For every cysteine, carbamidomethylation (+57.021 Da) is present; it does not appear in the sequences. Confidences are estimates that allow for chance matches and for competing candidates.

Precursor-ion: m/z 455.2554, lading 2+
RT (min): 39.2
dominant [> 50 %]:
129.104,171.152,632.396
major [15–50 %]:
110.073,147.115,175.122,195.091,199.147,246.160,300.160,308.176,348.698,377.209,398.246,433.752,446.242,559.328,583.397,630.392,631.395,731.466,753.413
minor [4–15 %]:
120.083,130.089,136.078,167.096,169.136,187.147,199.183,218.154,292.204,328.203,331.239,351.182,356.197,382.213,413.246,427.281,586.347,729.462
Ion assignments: y(1) +R = 175.122; y(2) +A = 246.160; y(4) +AE = 446.242; y(5) +I = 559.328; y(6)(2+) +H = 348.698; y(7) +G = 753.413; y(7)(2+) = 377.209; b(3) +[Carbamyl]-IGH = 351.182; a(1) = 129.104; int GHI = 308.176; H immonium = 110.073
Possible peptides:
1. [Carbamyl]-IGHIAEAR - 0.85
2. something unlisted - 0.15
Formula: C38H64N14O12; Monoisotopic mass: 908.4828 Da; Mass error: +14.8 ppm; Matched intensity: 38%; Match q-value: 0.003; Precursor neutral mass: 908.496 Da

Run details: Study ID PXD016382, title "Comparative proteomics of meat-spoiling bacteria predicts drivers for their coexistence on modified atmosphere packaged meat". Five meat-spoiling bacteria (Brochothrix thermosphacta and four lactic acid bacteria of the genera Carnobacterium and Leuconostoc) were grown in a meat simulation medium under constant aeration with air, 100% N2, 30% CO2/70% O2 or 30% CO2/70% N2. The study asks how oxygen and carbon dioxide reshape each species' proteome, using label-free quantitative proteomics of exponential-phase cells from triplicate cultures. The sample: material: bacterial cells; medium: meat simulation medium; time: exponential growth phase. The digestion used trypsin. Spectra were acquired by HCD fragmentation; the instrument was Q Exactive HF-X.